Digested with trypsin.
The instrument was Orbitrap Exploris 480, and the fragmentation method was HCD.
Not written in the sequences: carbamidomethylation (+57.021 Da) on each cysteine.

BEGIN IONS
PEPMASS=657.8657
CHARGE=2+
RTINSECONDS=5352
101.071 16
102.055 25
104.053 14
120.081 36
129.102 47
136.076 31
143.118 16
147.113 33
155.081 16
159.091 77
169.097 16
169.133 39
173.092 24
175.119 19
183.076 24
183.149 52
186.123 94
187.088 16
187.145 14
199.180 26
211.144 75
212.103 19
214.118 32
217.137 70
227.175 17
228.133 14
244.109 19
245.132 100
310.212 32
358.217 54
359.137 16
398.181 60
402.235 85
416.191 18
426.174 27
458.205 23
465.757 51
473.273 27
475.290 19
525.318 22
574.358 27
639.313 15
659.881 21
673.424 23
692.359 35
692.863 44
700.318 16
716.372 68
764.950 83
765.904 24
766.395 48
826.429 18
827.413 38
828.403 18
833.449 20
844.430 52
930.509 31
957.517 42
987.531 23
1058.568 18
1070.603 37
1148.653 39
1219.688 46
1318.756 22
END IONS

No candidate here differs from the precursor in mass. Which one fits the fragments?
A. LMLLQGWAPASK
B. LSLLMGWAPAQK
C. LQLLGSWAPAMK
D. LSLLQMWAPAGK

Answer: A

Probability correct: 0.99
Labelled peaks: 101.071 immonium Q | 104.053 immonium M | 129.102 y1-H2O | 147.113 y1 | 159.091 immonium W | 217.137 a2 | 245.132 b2 | 358.217 b3 | 402.235 y4 | 473.273 y5 | 716.372 y7 | 826.429 y8-H2O | 827.413 y8-NH3 | 844.430 y8 | 957.517 y9 | 1070.603 y10